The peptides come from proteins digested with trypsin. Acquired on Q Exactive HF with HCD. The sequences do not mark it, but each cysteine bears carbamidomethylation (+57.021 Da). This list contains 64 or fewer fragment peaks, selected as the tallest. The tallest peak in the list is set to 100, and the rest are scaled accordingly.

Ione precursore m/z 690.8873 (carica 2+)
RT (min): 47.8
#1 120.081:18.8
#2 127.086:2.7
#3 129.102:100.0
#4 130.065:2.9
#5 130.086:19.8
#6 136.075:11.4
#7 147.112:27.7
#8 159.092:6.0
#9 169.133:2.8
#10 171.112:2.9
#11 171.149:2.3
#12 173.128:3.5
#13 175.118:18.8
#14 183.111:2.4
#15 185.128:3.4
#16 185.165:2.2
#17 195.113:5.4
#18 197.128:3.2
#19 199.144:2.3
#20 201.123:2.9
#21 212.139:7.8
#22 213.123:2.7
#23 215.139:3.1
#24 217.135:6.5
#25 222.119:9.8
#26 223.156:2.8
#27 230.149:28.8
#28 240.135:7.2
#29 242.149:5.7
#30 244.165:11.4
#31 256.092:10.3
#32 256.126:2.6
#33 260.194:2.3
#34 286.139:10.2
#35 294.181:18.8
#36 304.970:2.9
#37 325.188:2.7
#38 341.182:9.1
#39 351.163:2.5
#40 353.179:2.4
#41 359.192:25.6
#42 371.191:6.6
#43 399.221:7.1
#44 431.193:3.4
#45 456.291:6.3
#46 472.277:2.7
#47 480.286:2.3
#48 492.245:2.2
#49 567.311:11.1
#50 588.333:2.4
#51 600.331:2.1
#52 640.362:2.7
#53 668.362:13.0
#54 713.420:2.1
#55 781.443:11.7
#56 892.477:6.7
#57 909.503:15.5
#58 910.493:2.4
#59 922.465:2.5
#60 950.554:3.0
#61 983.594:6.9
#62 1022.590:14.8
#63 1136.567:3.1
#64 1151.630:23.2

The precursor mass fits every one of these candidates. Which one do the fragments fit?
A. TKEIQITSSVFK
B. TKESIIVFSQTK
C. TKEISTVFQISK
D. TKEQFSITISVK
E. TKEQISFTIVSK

Result: A, TKEIQITSSVFK. Matched b and y fragment ions: 15 for A, 7 for B, 8 for C, 6 for D and 8 for E.

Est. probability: 0.99
Marked peaks: y1 = 147.11 | y2 = 294.18 | y4 = 480.29 | y5 = 567.31 | y6 = 668.36 | y7 = 781.44 | y8 = 909.50 | y9 = 1022.59 | y10 = 1151.63 | y11++ = 640.36 | b2 = 230.15 | b3 = 359.19 | b4 = 472.28 | b5 = 600.33 | b6 = 713.42 | y1-H2O = 129.10 | y1-NH3 = 130.09 | y8-NH3 = 892.48 | b2-H2O = 212.14 | b2-NH3 = 213.12 | b3-H2O = 341.18 | b7-NH3++ = 399.22 | internal IT-H2O = 197.13 | internal IT = 215.14 | internal IQ = 242.15 | internal EIQ-H2O = 353.18 | internal EIQ = 371.19 | Imm-F = 120.08